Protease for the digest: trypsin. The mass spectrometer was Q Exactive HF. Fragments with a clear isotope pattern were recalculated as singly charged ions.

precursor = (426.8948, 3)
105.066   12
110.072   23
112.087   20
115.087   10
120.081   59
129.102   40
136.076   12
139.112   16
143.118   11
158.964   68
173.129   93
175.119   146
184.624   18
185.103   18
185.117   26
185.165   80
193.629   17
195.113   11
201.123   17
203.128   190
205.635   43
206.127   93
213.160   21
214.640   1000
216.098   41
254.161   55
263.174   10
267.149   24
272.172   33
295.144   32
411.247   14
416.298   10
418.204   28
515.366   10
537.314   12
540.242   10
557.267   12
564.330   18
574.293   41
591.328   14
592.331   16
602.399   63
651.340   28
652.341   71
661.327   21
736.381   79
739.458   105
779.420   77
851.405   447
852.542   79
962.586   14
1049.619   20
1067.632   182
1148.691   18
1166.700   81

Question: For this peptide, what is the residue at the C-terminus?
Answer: Arginine, R.

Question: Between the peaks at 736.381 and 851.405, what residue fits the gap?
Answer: It works out to 115.024, which fits aspartate (D) (residue mass 115.027).

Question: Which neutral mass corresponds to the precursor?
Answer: The m/z less the proton mass (1.00728), all multiplied by 3, is 1277.663 Da.

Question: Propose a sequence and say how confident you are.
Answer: FFIRGDDPRR, 0.99

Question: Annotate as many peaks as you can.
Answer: 214.640 is y3++, 851.405 is b7, 175.119 is y1, 206.127 is y3-NH3++, 736.381 is b6, 120.081 is Imm-F, 254.161 is PR internal, 295.144 is b2, 267.149 is a2, 112.087 is Imm-R-NH3, 564.330 is b4, 411.247 is y3-NH3

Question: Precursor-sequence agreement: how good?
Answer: The m/z calculates to 426.8949, so the error is -0.3 ppm.

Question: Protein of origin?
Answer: Peptide/opine/nickel ABC uptake transporter, substrate-binding protein (NCAV_0776, A0A2K5AQR5), residues 208 to 217.